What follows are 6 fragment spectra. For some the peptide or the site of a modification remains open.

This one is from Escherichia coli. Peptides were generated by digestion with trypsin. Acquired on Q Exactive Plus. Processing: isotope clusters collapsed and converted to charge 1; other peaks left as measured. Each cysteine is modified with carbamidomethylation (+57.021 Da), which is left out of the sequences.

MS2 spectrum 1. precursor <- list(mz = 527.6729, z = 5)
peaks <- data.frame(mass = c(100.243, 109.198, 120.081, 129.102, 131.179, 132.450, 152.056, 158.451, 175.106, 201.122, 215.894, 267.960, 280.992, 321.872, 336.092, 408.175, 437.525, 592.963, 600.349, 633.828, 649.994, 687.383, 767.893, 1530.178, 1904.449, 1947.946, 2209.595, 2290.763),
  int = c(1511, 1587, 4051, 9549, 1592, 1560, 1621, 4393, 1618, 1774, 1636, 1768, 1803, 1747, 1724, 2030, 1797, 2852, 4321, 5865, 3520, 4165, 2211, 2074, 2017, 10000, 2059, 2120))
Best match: KPQFVSPGQMGNIVDKFKEGGNEK (possible, 60%)
Explained peaks: 767.89: y14^2, 1947.95: y18, 649.99: y18^3, 600.35: b5, 687.38: b6 +S, 129.10: y1-H2O, 120.08: F immonium

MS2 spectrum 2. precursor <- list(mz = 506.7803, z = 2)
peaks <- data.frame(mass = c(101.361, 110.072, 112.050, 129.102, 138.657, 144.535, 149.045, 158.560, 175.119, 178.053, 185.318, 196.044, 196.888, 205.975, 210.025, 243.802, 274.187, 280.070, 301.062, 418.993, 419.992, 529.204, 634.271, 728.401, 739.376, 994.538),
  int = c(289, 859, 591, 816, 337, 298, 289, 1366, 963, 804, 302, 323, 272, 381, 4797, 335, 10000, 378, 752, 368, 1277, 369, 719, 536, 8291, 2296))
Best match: QRPELDVR (probable, 90%)
Error: -0.1 ppm
Explained intensity: 52%
Bond coverage: 3 of 7
Residues the ladder does not order: Q1-R2, P3-D6
Explained peaks: 175.12: y1 +R, 274.19: y2 +V, 728.40: y6, 739.38: b6

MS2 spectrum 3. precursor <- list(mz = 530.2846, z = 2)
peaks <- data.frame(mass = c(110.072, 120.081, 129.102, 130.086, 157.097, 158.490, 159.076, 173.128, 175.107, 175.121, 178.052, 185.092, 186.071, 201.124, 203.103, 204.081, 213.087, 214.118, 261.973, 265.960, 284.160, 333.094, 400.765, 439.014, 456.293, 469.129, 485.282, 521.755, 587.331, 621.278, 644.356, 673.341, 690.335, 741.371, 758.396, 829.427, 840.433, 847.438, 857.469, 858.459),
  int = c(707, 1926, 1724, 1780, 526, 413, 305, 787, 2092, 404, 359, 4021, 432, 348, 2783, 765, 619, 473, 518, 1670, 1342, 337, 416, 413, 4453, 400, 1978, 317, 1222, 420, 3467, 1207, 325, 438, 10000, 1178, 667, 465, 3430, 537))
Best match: TTVNGMPALR (confident, 99%)
Error: +0.4 ppm
Explained intensity: 65%
Bond coverage: 6 of 9
Residues the ladder does not order: P7-L9
Explained peaks: 175.12: y1 +R, 456.29: y4 +PAL, 587.33: y5 +M, 644.36: y6 +G, 758.40: y7 +N, 857.47: y8 +V, 203.10: b2 +TT, 741.37: y7-NH3, 840.43: y8-NH3, 185.09: b2-H2O, 284.16: b3-H2O, 175.11: a2, 173.13: internal TV-CO, 201.12: internal TV, 214.12: internal VN

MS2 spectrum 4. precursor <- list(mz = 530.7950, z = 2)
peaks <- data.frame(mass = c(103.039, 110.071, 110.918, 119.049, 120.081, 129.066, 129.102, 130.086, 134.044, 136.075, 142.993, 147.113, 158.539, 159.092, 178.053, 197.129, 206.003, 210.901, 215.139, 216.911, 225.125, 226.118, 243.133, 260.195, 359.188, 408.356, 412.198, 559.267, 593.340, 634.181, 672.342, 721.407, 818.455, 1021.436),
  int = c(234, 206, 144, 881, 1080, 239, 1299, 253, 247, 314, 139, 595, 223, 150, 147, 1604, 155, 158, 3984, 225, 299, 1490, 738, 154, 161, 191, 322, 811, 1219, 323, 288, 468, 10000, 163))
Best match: EIPQWFIK (confident, 99%)
Error: +0.1 ppm
Explained intensity: 79%
Bond coverage: 5 of 7
Residues the ladder does not order: E1-I2, W5-F6
Explained peaks: 147.11: y1 +K, 260.20: y2 +I, 593.34: y4 +WF, 721.41: y5 +Q, 818.46: y6 +P, 243.13: b2 +EI, 129.10: y1-H2O, 130.09: y1-NH3, 225.13: b2-H2O, 215.14: a2, 226.12: internal PQ, 412.20: internal PQW, 559.27: internal PQWF, 120.08: F immonium, 159.09: W immonium

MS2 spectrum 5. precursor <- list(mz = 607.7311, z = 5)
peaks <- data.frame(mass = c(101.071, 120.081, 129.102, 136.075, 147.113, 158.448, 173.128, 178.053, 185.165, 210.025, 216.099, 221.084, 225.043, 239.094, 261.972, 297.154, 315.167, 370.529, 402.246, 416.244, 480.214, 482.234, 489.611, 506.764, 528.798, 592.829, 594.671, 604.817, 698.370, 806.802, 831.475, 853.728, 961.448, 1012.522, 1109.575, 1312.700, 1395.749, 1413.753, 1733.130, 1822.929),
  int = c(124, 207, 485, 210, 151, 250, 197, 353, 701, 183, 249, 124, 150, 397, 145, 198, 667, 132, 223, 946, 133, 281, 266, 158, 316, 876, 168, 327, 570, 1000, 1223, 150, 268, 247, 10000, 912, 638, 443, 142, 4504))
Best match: LVHRDPLPGAQQTVNTVVPPSLSAHCLK (probable, 90%)
Error: +0.3 ppm
Explained intensity: 68%
Bond coverage: 9 of 27
Residues the ladder does not order: L1-L7, P8-A10, V14-V17, P20-L27
Explained peaks: 147.11: y1 +K, 1012.52: y9, 506.76: y9^2, 1109.58: y10 +P, 370.53: y10^3, 604.82: y11^2 +V, 831.48: b7, 416.24: b7^2, 528.80: b10^2 +PGA, 592.83: b11^2 +Q, 1312.70: b12 +Q, 1413.75: b13 +T, 129.10: y1-H2O, 1395.75: b13-H2O, 698.37: b13-H2O^2, 185.17: a2, 216.10: internal NT, 297.15: internal TVN-H2O, 315.17: internal TVN, 482.23: internal PGAQQ, 101.07: Q immonium

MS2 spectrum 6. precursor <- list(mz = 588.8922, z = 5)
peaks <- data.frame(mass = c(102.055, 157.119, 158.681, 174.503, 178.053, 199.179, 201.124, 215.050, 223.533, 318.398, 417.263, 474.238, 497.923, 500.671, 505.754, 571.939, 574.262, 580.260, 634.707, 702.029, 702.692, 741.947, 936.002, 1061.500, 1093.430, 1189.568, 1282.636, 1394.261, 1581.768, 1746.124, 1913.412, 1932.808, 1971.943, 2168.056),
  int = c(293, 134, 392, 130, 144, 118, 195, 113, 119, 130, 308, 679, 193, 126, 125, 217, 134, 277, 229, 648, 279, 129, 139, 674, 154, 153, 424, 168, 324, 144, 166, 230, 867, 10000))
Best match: IM[+15.9949]NVLGEPVDM[+15.9949]KGEIGEEERWAIHR (possible, 60%)
Explained peaks: 1282.64: y10, 1581.77: y13 +GEI, 1971.94: y16 +DM[+15.9949]K, 2168.06: y18 +PV, 474.24: b4, 102.06: E immonium